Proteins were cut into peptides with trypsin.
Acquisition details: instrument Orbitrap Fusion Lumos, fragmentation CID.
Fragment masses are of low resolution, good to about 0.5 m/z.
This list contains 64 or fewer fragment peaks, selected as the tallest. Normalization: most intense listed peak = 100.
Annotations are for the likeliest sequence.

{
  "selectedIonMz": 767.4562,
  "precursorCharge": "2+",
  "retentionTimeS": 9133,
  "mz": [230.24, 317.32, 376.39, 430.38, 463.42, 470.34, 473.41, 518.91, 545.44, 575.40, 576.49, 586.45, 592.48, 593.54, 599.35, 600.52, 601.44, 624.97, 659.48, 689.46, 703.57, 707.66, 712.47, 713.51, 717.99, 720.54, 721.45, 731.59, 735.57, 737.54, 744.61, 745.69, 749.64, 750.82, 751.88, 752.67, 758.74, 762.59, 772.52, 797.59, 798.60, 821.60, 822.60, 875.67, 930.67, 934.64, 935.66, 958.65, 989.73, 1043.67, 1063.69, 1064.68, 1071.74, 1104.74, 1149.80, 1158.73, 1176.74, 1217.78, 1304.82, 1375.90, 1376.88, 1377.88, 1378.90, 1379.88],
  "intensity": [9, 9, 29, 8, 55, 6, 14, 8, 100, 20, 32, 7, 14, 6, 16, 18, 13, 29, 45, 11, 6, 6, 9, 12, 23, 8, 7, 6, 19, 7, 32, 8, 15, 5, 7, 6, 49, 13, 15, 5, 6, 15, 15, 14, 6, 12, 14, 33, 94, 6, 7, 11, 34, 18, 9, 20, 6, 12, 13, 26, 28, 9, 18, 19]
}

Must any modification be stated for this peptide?
Yes, modified as follows: a TMT 6/10/11-plex tag on the N-terminus and a TMT 6/10/11-plex tag on K9.

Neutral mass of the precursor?
It comes to 1532.898 Da, via (m/z − 1.00728) × 2.

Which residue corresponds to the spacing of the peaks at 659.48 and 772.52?
Subtraction gives 113.04, which matches the residue mass of leucine or isoleucine (L/I) (113.08).

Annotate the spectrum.
mz,ion
376.39,y1 +K(+229.16)
463.42,y2 +S
576.49,y3 +I
762.59,y4 +W
875.67,y5 +I
989.73,y6 +N
1104.74,y7 +D
1217.78,y8 +L
317.32,b1 +(+229.16)-S
430.38,b2 +L
545.44,b3 +D
659.48,b4 +N
772.52,b5 +I
958.65,b6 +W
1071.74,b7 +I
1158.73,b8 +S
600.52,y8-H2O 2+
930.67,a6
1043.67,a7
758.74,parent-H2O 2+

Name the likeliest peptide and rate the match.
(+229.16)-SLDNIWISK(+229.16) - 99%

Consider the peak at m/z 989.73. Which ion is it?
For m/z 989.73, the assignment is y6: the last 6 residues (NIWISK), charge 1+.

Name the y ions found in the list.
y1, y2, y3, y4, y5, y6, y7 and y8.

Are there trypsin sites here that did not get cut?
There are none.